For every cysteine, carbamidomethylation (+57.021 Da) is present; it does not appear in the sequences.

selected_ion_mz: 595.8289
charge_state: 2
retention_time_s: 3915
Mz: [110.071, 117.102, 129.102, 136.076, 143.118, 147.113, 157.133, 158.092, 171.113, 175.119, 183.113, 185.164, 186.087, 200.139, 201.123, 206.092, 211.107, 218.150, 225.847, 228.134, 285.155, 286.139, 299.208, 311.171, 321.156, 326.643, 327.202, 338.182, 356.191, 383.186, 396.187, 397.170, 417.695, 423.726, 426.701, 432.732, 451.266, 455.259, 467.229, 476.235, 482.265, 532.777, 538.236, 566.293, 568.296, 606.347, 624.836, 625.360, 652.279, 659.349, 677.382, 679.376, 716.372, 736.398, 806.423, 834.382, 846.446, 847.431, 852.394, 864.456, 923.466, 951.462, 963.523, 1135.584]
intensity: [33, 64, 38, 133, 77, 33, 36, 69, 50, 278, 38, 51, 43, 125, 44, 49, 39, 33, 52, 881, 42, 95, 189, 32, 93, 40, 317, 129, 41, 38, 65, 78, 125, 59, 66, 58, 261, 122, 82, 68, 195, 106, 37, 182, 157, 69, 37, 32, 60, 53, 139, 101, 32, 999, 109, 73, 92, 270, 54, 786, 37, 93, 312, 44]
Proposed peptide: GGIVQGLDLYR
Estimated probability: 0.99
Modifications: none
Elemental formula: C53H87N15O16
Calculated monoisotopic mass: 1189.6455 Da
Mass error: -1.9 ppm
Intensity explained: 73%
Protein match: SWI/SNF-related matrix-associated actin-dependent regulator of chromatin subfamily A member 4 (SMARCA4, P51532)
Residues: 1067-1077
Organism: Homo sapiens
Termini: one end was not made by the enzyme
Assignments: 136.076 (imm. Y); 143.118 (internal GI-CO); 158.092 (y1-NH3); 171.113 (internal GI); 175.119 (y1); 186.087 (internal QG); 200.139 (a3); 228.134 (b3); 285.155 (internal VQG); 286.139 (internal GLD); 299.208 (a4); 321.156 (y2-NH3); 327.202 (b4); 338.182 (y2); 423.726 (y7-H2O++); 432.732 (y7++); 451.266 (y3); 455.259 (b5); 482.265 (y8++); 566.293 (y4); 625.360 (b7); 679.376 (y5); 736.398 (y6); 846.446 (y7-H2O); 847.431 (y7-NH3); 864.456 (y7); 963.523 (y8)

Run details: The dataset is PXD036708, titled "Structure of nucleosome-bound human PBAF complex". Sample: Homo sapiens. Experimental condition: strain: Expi293F; material: purified recombinant PBAF complex bound to acetylated nucleosome; treatment: DSS cross-linking with ADP-BeF3. The protease here was trypsin. The peptide ions were fragmented by HCD; the mass spectrometer was Q Exactive.